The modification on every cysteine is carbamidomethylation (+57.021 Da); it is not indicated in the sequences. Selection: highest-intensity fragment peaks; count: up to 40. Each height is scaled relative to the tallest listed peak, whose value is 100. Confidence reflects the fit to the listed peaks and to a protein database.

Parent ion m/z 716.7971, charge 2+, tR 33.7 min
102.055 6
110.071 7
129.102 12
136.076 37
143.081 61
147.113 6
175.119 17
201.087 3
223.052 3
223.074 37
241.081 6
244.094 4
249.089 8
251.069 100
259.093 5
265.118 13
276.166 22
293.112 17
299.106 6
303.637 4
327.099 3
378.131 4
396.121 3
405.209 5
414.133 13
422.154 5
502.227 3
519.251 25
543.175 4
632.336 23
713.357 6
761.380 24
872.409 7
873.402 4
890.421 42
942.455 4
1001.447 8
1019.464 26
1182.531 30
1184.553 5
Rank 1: SM[+31.9898]YEEEINETR, probability 85%
Molecular formula: C57H89N15O26S
Precursor error: -1.9 ppm
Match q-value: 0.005
Precursor neutral mass: 1431.580 Da
Stretches of unproven order: S1-M2
Explained peaks:
251.069	b2
890.421	y7
136.076	imm(Y)
223.074	a2
1182.531	y9
1019.464	y8
519.251	y4
761.380	y6
632.336	y5
276.166	y2
175.119	y1
293.112	internal YE
265.118	internal YE-28
414.133	b3
1001.447	y8-18
872.409	y7-18
299.106	internal M[+31.9898]Y-28
102.055	imm(E)
241.081	internal EE-18
405.209	y3
259.093	internal EE
422.154	internal YEE
543.175	b4
244.094	internal NE
873.402	y7-17
327.099	internal M[+31.9898]Y
396.121	b3-18
502.227	y4-17

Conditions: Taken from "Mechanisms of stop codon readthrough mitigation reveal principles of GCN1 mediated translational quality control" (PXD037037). The study's record names Caenorhabditis elegans and Homo sapiens. Digested with trypsin. Note that the data were acquired on Q Exactive HF with HCD fragmentation.